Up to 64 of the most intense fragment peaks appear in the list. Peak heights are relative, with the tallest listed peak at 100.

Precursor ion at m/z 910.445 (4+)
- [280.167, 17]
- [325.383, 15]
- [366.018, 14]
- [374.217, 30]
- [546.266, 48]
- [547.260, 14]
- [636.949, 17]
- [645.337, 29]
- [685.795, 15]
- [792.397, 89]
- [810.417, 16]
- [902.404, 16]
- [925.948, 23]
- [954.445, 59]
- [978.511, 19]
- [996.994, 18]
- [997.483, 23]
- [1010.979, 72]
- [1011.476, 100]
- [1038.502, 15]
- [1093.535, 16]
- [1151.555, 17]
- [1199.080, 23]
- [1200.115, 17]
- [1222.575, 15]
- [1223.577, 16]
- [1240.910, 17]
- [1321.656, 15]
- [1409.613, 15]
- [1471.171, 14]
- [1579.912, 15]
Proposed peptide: KPVSGMWDHLQEQANEGIPISVEDSVFVGDAAGR
ID confidence: good, 90%
Also possible: none in contention
Mods: none | Monoisotopic mass: 3637.7471 Da | Bonds covered: 13 of 33 | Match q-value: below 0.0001 | From protein: Bifunctional polynucleotide phosphatase/kinase (Pnkp, Q9JLV6) | Position in protein: 259-292 | Species: Mus musculus | Neutral mass: 3637.751 Da | Order taken from the database: K1-H9, Q11-E16, P19-S21, S25-V26, G29-D30, A31-R34
Ions assigned: 374.217: y4, 546.266: y6, 547.260: y11²⁺, 645.337: y7, 792.397: y8, 925.948: b16²⁺, 954.445: b17²⁺, 978.511: y10, 1010.979: b18²⁺, 1011.476: b18²⁺ 13C, 1038.502: b9, 1093.535: y11, 1151.555: b10, 1200.115: b22-H2O²⁺, 1222.575: y12, 1223.577: y12 13C, 1321.656: y13

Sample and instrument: The sample material stems from Mus musculus. Proteins were cut into peptides with trypsin. Precursors were fragmented using HCD; instrument: Orbitrap Exploris 480.